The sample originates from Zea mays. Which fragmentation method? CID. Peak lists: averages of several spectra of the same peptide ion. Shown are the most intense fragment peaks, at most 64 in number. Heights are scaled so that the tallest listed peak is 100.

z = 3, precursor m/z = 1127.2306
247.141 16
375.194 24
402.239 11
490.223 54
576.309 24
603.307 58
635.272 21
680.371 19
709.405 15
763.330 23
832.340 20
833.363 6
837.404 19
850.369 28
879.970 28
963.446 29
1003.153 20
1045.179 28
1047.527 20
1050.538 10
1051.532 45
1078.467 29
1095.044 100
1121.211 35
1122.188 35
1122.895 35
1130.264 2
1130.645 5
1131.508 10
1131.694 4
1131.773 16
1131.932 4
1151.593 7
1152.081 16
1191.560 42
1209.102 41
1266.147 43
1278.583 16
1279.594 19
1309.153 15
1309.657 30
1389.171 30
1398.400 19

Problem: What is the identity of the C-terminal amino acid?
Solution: Residue: arginine (R).

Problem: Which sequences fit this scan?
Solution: FVQDLC(cam)SLDISPMDGQTLTDALHLHGINIR
How sure: 99%

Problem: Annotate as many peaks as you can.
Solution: y20++ at 1095.04 | b5 at 603.31 | b4 at 490.22 | y19++ at 1051.53 | b10 at 1191.56 | y22++ at 1209.10 | precursor-H2O+++ at 1121.21 | y24++ M+1 at 1309.66 | y25++ at 1389.17 | b9 at 1078.47 | b8 at 963.45 | y16++ at 879.97 | b7 at 850.37 | y28+++ at 1045.18 | b3 at 375.19 | b6 at 763.33 | b7-H2O at 832.34 | b23++ at 1279.59 | y12++ at 680.37 | y21++ M+1 at 1152.08 | b11 at 1278.58 | b2 at 247.14 | y24++ at 1309.15 | y6 at 709.41 | y3 at 402.24 | y21++ at 1151.59